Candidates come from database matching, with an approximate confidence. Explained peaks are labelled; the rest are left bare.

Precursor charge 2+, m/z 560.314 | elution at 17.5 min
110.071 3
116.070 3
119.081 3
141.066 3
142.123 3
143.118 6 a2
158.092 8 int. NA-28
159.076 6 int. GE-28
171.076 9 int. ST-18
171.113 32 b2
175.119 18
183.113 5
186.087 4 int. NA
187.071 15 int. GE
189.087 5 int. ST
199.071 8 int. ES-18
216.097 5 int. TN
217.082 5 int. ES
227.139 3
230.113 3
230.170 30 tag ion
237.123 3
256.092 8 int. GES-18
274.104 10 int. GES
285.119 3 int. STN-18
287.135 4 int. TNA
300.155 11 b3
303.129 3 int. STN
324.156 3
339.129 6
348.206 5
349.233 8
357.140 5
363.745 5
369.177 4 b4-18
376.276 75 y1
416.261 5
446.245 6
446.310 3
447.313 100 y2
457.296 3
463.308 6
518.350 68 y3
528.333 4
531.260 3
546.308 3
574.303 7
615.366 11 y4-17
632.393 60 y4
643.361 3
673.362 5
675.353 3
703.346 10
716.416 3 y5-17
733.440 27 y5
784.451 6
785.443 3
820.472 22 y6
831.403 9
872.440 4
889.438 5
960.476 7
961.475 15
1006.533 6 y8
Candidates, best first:
  LGESTNAAK(tmt)	secure, 99%
Elemental formula: C44[13C]4H83N12[15N]O17
Theoretical neutral mass: 1118.6134 Da
Share of listed intensity explained: 75%
Cleavages seen: 8 of 8
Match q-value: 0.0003
Protein match: Sideroflexin-1 (Sfxn1, Q99JR1)
Protein positions: 215-223
Organism: Mus musculus
Residues the ladder does not order: none

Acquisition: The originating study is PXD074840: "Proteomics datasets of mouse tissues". Species sampled: Mus musculus. Recorded for this sample: strain: C57BL/6N; sex: male and female mixed in TMT set. Proteins were subjected to digestion with trypsin. Instrument: Orbitrap Exploris 240, HCD.